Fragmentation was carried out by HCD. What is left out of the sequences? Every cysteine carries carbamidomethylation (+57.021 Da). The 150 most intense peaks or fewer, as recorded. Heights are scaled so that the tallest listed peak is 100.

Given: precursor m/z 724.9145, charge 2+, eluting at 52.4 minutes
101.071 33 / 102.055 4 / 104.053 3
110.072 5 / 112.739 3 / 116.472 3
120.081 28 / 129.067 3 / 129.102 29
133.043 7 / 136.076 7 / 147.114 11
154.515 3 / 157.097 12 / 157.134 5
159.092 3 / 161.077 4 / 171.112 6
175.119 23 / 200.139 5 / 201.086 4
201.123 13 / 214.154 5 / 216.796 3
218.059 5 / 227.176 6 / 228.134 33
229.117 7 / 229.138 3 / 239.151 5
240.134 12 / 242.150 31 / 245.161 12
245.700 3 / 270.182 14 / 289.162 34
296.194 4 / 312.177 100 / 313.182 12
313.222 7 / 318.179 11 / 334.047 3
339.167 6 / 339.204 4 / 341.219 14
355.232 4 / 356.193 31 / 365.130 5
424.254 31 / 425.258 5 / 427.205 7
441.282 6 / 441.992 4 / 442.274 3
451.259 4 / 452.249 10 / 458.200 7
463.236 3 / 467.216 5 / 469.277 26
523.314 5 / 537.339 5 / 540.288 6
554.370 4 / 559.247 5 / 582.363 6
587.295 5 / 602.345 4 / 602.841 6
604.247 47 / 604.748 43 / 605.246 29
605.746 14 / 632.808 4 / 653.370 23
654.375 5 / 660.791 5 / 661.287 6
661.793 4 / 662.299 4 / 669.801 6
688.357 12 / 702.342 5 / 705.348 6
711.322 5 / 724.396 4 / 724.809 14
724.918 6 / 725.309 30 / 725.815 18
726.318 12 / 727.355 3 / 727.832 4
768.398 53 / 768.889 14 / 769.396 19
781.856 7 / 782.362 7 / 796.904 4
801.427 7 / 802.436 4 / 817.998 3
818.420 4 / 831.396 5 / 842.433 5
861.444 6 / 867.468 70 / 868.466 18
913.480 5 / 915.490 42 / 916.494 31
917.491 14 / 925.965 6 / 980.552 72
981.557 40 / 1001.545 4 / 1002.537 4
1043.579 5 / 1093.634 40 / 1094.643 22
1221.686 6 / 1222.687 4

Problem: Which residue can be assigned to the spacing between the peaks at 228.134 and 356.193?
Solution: The gap is 128.059, which matches glutamine (Q), residue mass 128.059.

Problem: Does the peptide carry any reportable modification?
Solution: The answer is no.

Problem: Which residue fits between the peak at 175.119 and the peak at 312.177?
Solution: The interval measures 137.058 and matches histidine (H), residue mass 137.059.

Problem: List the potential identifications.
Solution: GGIQLLVDLLDHR
Match confidence: 99%

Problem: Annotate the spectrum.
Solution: y2 at 312.177, y8 at 980.552, y7 at 867.468, y6 at 768.398, y8 iso1 at 981.557, y9 at 1093.634, Q immonium at 101.071, b3 at 228.134, b4 at 356.193, internal IQ at 242.150, b5 at 469.277, y5 at 653.370, y1 at 175.119, y9 iso1 at 1094.643, y6 iso1 at 769.396, y7 iso1 at 868.466, internal DL-CO at 201.123, y2 iso1 at 313.182, b5-NH3 at 452.249, internal DL at 229.117, y3 at 427.205, internal GI at 171.112, y10-NH3++ at 602.841, precursor++ at 724.918, a5 at 441.282, y10 at 1221.686, internal LL at 227.176, b4-NH3 at 339.167, y4 at 540.288, b6 at 582.363, y5 iso1 at 654.375, H immonium at 110.072, a3 at 200.139, internal IQ-CO at 214.154, internal IQL at 355.232, y10 iso1 at 1222.687, y10-H2O++ at 602.345, a6 at 554.370, b3 iso1 at 229.138

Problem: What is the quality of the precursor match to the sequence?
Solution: Using the theoretical m/z of 724.9146, one obtains an error of -0.2 ppm.